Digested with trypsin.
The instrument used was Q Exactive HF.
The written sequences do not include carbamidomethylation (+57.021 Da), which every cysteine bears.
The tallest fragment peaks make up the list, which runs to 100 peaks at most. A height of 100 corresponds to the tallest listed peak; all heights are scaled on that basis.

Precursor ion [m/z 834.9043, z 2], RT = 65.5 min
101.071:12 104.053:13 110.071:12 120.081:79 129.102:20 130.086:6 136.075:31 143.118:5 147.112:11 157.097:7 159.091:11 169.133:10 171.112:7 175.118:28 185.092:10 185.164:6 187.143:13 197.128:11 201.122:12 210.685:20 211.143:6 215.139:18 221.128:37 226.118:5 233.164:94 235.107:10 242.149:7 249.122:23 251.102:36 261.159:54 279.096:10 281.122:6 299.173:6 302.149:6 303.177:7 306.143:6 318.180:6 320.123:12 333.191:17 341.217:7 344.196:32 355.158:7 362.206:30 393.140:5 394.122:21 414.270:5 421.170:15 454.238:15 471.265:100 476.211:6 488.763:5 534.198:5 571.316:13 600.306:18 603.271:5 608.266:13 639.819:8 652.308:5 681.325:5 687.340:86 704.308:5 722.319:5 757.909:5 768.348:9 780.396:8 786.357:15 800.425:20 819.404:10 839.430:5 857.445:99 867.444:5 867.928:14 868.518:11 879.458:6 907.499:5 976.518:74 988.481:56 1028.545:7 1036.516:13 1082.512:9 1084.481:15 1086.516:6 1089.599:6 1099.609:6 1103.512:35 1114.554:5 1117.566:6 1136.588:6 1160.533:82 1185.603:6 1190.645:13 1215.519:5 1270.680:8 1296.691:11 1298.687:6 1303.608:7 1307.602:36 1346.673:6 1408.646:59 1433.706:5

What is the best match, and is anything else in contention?
FITFGDMGISEPAQR - near certain, 99%

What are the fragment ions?
175.118 → y(1)
303.177 → y(2)
471.265 → y(4)
600.306 → y(5)
687.340 → y(6)
800.425 → y(7)
857.445 → y(8)
988.481 → y(9)
1103.512 → y(10)
1160.533 → y(11)
1307.602 → y(12)
1408.646 → y(13)
261.159 → b(2)
362.206 → b(3)
681.325 → b(6)
454.238 → y(4)-NH3
839.430 → y(8)-H2O
344.196 → b(3)-H2O
233.164 → a(2)
143.118 → int GI-CO
171.112 → int GI
187.143 → int IT-CO
197.128 → int IT-H2O
201.122 → int IS
215.139 → int IT
221.128 → int TF-CO
249.122 → int TF
306.143 → int TFG
320.123 → int FGD
421.170 → int TFGD
101.071 → immonium Q
104.053 → immonium M
120.081 → immonium F

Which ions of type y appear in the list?
y1, y2, y4, y5, y6, y7, y8, y9, y10, y11, y12 and y13.